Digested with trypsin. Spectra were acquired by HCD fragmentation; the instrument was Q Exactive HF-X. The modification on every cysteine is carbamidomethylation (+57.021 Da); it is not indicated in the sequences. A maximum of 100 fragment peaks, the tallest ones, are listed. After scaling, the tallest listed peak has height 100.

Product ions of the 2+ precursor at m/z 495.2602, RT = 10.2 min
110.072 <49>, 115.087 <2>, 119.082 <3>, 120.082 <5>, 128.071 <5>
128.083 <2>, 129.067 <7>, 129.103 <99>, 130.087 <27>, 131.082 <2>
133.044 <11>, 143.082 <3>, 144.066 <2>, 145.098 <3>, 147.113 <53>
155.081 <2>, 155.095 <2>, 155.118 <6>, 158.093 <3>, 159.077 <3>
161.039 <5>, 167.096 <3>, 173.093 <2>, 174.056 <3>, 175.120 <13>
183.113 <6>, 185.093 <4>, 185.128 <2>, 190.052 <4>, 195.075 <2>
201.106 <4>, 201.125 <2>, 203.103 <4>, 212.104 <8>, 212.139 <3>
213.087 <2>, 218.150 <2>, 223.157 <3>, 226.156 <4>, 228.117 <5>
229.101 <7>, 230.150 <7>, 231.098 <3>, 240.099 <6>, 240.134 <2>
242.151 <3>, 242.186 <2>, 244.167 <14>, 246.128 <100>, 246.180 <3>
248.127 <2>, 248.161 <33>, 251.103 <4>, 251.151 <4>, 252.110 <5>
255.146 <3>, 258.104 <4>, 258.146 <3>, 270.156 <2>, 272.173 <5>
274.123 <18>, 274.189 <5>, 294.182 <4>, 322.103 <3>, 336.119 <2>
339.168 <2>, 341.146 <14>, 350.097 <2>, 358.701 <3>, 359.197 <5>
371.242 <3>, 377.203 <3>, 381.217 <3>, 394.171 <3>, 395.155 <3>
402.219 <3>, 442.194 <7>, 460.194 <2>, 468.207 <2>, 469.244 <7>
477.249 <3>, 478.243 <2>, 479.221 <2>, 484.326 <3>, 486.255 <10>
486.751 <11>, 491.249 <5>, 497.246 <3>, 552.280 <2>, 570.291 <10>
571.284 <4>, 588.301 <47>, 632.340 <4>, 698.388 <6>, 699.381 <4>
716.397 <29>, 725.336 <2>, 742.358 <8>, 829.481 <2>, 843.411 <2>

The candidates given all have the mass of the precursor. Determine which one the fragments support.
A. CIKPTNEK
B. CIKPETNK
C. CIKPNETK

Final answer: C, CIKPNETK. Matching the b and y ions to the spectrum gives 10 for A, 10 for B and 13 for C.

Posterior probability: 99%
Explained peaks:
246.128 y4++
129.103 y1-H2O
147.113 y1
588.301 y5
248.161 y2
716.397 y6
130.087 y1-NH3
274.123 b2
341.146 int PNE
486.751 precursor-NH3++
133.044 a1
486.255 precursor-H2O++
570.291 y5-H2O
742.358 b6
212.104 int PN
442.194 int PNET
230.150 y2-H2O
469.244 int KPNE
698.388 y6-H2O
359.197 y3-H2O
491.249 y4
203.103 int ET-CO
226.156 int KP
358.701 y6++
402.219 b3
377.203 y3
231.098 int ET
843.411 b7
725.336 b6-NH3
242.186 int IK
213.087 int ET-H2O
829.481 y7